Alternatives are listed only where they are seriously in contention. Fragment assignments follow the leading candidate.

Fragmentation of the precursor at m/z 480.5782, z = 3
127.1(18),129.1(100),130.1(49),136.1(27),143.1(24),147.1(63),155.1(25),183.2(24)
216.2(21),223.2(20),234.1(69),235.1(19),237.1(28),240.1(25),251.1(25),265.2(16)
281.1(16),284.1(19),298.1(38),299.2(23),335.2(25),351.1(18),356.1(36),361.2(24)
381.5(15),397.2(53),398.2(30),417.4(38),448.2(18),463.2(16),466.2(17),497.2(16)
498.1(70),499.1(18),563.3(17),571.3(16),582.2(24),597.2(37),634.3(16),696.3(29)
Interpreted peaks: y1 = 147.1, y2 = 234.1, y3 = 397.2, y4 = 498.1, y5 = 597.2, y10^2 = 571.3, b4 = 356.1, b6 = 582.2, b7 = 696.3, y1-H2O = 129.1, b3-H2O = 281.1, immonium Y = 136.1, y4 iso1 = 499.1
Proposed sequence: KAVGPENM[Oxidation]VTYSK (confident)
Modifications: oxidation on M8; Formula: C62H102N16O21S; Theoretical neutral mass: 1438.7126 Da; Explained intensity: 47%; Bonds covered: 9 of 12; Source protein: OX-2 membrane glycoprotein (Cd200, P04218); Protein positions: 68-80; Organism: Rattus norvegicus; Observed mass: 1438.713 Da; Order not fixed by the main ion series: K1-V3, P5-E6

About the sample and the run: Taxonomy: Rattus norvegicus. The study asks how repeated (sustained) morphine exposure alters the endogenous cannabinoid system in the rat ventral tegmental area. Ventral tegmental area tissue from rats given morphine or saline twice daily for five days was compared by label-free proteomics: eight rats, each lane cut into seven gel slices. Recorded for this sample: strain: Sprague Dawley; material: ventral tegmental area tissue; extract: RIPA lysate, SDS-PAGE in-gel trypsin digest. Data acquired on Orbitrap Fusion Lumos. Expect fragment mass errors of up to 0.5 m/z.